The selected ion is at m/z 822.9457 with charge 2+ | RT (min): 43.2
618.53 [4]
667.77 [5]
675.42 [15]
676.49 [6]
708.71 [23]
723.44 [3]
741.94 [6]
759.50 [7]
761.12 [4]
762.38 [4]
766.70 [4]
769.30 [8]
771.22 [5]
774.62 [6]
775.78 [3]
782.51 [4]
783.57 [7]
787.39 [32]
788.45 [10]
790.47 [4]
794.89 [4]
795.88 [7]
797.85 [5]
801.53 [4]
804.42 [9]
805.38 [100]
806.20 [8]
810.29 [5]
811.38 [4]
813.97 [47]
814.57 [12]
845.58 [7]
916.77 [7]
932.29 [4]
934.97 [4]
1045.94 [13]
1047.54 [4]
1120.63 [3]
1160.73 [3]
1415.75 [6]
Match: QTPSSVEAAVGGTVTIK
Match confidence: probable
Molecular formula: C70H121N19O26
Monoisotopic mass: 1643.8730 Da
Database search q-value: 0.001
Measured neutral mass: 1643.877 Da
Specificity: one end was not made by the enzyme
Ion assignments:
618.53 y6+
675.42 y7+
676.49 y7+ iso1
708.71 y15++
774.62 y8+
775.78 y8+ iso1
782.51 b8-H2O+
783.57 b8-NH3+
813.97 precursor-H2O++
845.58 y9+
916.77 y10+
1045.94 y11+
1415.75 y15+

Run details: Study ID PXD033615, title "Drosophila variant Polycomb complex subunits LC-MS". The sample was obtained from Drosophila melanogaster. Formaldehyde-crosslinked nuclear extracts from 12-24 h embryos; tandem IgG and streptavidin affinity purification of tagged baits; on-bead trypsin digestion; C18 StageTip desalting; LC-MS/MS on Orbitrap Velos Pro, Elite or Exploris 480. Sample conditions: material: embryo nuclear extract; time: 12 to 24 h embryos; treatment: bait Jarid2; genotype: BioTAP-tagged transgenic line; method: BioTAP-XL affinity purification. Proteolytic enzyme: trypsin. Fragmented by CID. MS2 resolution: low (0.5 m/z tolerance).